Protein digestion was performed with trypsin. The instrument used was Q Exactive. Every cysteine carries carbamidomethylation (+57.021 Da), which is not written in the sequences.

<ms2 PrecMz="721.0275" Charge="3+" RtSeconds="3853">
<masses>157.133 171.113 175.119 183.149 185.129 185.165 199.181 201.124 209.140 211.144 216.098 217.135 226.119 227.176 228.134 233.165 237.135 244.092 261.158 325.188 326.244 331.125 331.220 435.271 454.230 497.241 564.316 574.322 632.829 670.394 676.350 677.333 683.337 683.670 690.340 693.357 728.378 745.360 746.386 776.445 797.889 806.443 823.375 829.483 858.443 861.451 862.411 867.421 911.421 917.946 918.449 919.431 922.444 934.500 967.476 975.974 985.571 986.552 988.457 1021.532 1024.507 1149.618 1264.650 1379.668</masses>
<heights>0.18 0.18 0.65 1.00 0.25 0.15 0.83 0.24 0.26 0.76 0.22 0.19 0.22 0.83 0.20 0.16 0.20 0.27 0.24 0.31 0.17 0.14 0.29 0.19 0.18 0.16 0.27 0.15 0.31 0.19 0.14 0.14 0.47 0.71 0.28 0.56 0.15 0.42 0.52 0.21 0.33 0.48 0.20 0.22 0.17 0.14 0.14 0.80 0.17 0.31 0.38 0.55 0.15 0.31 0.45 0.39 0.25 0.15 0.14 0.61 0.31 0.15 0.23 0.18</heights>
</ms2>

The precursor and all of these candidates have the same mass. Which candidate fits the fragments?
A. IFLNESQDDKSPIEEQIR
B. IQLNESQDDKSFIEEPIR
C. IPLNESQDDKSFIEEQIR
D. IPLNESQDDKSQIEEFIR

D, that is, IPLNESQDDKSQIEEFIR. How many b and y ions does each candidate match? 3 for A, 2 for B, 14 for C and 18 for D.

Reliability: 90%
Ions assigned: y1 175.119; a2 183.149; b2 211.144; internal SQ 216.098; internal LN 228.134; internal FI-CO 233.165; internal NE 244.092; internal FI 261.158; internal PLN 325.188; internal NES 331.125; y3 435.271; internal PLNE 454.230; y4 564.316; y10++ 632.829; y17+++ 683.337; y17+++ isotope 683.670; y11++ 690.340; y5 693.357; y12-H2O++ 745.360; y13++ 797.889; y6 806.443; y14++ 862.411; y15++ 919.431; y7 934.500; y16++ 975.974; y8 1021.532; y17++ 1024.507; y9 1149.618; y10 1264.650; y11 1379.668